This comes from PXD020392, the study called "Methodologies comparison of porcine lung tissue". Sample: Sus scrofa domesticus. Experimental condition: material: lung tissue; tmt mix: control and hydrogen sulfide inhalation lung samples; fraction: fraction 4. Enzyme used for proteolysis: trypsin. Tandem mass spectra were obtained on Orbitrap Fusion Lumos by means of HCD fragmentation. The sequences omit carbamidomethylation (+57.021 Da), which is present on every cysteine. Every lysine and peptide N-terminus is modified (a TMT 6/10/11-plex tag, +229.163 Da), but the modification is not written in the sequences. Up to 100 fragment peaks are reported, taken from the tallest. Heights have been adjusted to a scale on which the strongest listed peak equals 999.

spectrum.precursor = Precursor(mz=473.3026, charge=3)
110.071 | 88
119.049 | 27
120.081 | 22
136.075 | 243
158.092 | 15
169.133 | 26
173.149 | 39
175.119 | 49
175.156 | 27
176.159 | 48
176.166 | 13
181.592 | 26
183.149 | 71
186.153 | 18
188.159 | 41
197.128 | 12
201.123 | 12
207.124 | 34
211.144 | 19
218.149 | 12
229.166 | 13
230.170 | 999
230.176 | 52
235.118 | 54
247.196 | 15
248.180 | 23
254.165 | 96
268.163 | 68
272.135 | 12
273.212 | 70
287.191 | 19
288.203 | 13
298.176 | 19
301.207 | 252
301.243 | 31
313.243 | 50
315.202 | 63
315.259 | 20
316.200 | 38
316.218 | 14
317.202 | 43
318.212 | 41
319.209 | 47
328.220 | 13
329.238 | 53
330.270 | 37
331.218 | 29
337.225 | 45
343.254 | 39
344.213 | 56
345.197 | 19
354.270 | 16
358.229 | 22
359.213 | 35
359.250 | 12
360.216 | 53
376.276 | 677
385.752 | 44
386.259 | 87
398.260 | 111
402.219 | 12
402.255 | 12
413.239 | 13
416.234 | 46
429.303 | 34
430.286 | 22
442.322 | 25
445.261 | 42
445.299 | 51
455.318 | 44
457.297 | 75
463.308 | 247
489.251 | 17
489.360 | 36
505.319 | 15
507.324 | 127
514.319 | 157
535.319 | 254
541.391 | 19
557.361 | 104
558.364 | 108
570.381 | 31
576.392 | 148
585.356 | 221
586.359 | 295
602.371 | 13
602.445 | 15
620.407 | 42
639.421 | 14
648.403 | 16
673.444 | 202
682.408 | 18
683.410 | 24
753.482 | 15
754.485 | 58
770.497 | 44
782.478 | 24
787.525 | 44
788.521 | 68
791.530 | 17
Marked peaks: y1+ +K (376.28); y2+ +S (463.31); y3+ +L (576.39); y4+ +P (673.44); y4++ (337.23); y5+ +P (770.50); y5++ (385.75); b1+ +A (301.21); b2+ +P (398.26); b3+ +H (535.32); b3++ (268.16); b4+ +L (648.40); y1-NH3+ (359.25); y2-H2O+ (445.30); y4-H2O++ (328.22); a1+ (273.21); a3+ (507.32); a4+ (620.41); int. PLS (298.18); immonium H (110.07); tag ion (230.17)
Ranked matches:
1) APHLPPLSK - 99%
Modifications: only the fixed ones
Elemental formula: C61[13C]8H114N14[15N]2O15
Monoisotopic mass: 1416.8859 Da
Share of listed intensity explained: 50%
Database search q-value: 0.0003
Measured neutral mass: 1416.886 Da
Order not fixed by the main ion series: none